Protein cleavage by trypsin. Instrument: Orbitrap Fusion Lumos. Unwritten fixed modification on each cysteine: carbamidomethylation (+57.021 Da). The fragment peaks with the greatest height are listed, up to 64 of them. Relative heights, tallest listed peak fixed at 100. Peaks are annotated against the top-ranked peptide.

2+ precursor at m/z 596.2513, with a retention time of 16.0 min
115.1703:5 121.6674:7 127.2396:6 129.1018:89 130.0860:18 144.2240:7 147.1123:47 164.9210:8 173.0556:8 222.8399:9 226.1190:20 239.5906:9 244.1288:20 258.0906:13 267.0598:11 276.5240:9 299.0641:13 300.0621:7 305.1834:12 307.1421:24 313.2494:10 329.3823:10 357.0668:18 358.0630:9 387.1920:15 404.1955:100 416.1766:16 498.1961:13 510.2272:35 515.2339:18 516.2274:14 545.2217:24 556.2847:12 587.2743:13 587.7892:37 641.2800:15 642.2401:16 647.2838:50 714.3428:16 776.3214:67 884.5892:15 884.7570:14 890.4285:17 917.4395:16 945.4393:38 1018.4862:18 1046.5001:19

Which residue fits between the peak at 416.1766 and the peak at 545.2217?
The step is 129.0451; glutamate (E) has residue mass 129.0426 and matches it.

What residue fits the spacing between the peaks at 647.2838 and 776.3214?
The residue mass of glutamate (E) is 129.0426, which matches the gap of 129.0376.

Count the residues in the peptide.
It has 10 residues.

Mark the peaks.
147.1123 (y1) | 307.1421 (y2) | 404.1955 (y3) | 647.2838 (y5) | 776.3214 (y6) | 510.2272 (y8^2) | 173.0556 (b2) | 416.1766 (b4) | 545.2217 (b5) | 129.1018 (y1-H2O) | 130.0860 (y1-NH3) | 515.2339 (y4-H2O) | 642.2401 (b6-NH3) | 244.1288 (internal DK) | 258.0906 (internal PC)

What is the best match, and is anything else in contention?
GDDKENEPCK (99%)